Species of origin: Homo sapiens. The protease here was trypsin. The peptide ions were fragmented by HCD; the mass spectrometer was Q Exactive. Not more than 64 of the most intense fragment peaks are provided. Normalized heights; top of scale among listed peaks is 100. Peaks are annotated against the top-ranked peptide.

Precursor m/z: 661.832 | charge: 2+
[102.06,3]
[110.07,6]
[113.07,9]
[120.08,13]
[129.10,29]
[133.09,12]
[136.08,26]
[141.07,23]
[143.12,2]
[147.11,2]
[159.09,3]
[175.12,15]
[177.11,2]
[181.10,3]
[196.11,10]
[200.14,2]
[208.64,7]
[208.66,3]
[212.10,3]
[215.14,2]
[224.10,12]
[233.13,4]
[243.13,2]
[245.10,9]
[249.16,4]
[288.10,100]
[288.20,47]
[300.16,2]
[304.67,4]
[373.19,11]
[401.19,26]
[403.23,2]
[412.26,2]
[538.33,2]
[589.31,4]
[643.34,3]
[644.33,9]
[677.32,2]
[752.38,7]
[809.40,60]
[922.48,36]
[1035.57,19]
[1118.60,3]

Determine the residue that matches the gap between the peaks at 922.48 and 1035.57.
The step is 113.09; leucine or isoleucine (L/I) has residue mass 113.08 and matches it.

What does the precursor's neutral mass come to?
Neutral mass: 1321.649 Da; formula: (m/z − 1.00728) × 2.

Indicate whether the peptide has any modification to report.
Yes, the peptide has carbamylation on the N-terminus and oxidation on M2.

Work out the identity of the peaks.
{"y1 +R": 175.12, "y2 +I": 288.20, "y3 +D": 403.23, "y4 +W": 589.31, "y5 +Y": 752.38, "y6 +G": 809.40, "y7 +L": 922.48, "y8 +I": 1035.57, "b1 +(+43.01)-P": 141.07, "b2 +M(+15.99)": 288.10, "b3 +I": 401.19, "y9-CH4SO": 1118.60, "b2-CH4SO": 224.10, "a1": 113.07, "a3": 373.19, "imm Y": 136.08, "imm W": 159.09}

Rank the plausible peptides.
(+43.01)-PM(+15.99)ILGYWDIR (good, 85%) / another sequence or form (speculative, 15%)